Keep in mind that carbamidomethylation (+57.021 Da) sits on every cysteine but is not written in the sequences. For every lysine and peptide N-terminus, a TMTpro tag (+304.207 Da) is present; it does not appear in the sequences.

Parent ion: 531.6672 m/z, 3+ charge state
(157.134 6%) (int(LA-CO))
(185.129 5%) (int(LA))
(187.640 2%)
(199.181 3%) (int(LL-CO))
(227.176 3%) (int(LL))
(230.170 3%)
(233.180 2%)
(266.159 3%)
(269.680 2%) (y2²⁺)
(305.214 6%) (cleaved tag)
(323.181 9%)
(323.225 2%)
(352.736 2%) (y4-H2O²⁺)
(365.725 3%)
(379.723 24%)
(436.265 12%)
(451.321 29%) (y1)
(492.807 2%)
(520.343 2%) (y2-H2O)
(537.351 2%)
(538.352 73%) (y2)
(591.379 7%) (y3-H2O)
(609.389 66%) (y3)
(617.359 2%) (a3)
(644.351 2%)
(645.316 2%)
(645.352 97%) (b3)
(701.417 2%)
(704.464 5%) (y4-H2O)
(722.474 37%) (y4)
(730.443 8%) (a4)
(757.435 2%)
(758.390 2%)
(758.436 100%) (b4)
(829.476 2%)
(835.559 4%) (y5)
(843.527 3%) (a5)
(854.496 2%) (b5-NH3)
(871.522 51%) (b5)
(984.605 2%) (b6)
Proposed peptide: PENLLLASK
Confidence in the match: 99%
Other candidates: -
Formula: C60[13C]14H127N13[15N]4O20 | Monoisotopic mass: 1591.9794 Da | Mass error: +0.2 ppm | Matched intensity: 88% | Bond coverage: 6 of 8 | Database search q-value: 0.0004 | Observed mass: 1591.980 Da

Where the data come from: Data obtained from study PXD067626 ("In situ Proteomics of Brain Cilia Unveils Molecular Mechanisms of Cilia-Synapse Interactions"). This sample is of Mus musculus origin. Sample details: extract: streptavidin-enriched biotinylated proteins; fraction: fraction 8. The digest was prepared with trypsin. Fragmentation = HCD.